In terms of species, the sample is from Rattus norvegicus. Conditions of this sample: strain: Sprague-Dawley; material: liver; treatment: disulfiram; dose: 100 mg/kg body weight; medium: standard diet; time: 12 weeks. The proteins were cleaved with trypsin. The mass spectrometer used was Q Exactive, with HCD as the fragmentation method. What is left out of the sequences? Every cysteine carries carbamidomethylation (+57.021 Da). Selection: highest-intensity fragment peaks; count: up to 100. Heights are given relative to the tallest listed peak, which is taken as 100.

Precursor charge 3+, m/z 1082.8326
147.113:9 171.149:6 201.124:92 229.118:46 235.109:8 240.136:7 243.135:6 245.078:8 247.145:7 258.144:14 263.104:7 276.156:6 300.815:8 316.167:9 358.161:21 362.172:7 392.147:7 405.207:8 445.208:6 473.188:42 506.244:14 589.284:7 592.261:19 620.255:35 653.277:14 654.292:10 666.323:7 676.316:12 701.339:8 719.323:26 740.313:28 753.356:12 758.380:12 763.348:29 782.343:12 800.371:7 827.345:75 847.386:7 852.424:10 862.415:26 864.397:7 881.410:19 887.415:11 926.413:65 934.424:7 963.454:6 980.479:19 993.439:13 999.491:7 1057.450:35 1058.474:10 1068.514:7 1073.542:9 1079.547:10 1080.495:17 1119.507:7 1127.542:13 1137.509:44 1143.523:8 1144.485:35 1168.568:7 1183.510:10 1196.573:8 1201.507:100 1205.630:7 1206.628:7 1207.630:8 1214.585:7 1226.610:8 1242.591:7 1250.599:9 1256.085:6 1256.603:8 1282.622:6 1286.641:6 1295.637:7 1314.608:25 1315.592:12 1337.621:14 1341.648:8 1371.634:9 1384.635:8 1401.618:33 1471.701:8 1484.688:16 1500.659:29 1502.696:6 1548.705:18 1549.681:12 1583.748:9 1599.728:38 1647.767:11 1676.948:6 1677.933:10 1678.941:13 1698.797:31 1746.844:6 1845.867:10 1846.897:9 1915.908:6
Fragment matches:
147.113,y1
276.156,y2
506.244,y4
653.277,y5
740.313,y6
827.345,y7
926.413,y8
1057.450,y9
1144.485,y10
1201.507,y11
1314.608,y12
1548.705,y14
1647.767,y15
1746.844,y16
229.118,b2
358.161,b3
473.188,b4
620.255,b5
719.323,b6
847.386,b7
934.424,b8
1401.618,b13
1500.659,b14
1599.728,b15
800.371,b15++
1698.797,b16
1845.867,b17
258.144,y2-H2O
589.284,y5-CH4SO
676.316,y6-CH4SO
763.348,y7-CH4SO
862.415,y8-CH4SO
1080.495,y10-CH4SO
1137.509,y11-CH4SO
1183.510,y11-H2O
592.261,y11-H2O++
1250.599,y12-CH4SO
1337.621,y13-CH4SO
1484.688,y14-CH4SO
1256.085,y24-NH3++
201.124,a2
235.109,internal FS
243.135,internal IE
245.078,internal ED
247.145,internal FV
263.104,internal DF
362.172,internal DFV
392.147,internal EDF
Plausible peptides: {"DIEDFVQSSGEHGVVVFSLGSMVSSM[Oxidation]TEEK": 0.99}
Mods: oxidation on M26
Elemental formula: C138H216N34O52S2
Calculated mass: 3245.4744 Da
Backbone bonds with an ion: 23 of 29
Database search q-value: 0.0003
Neutral mass: 3245.476 Da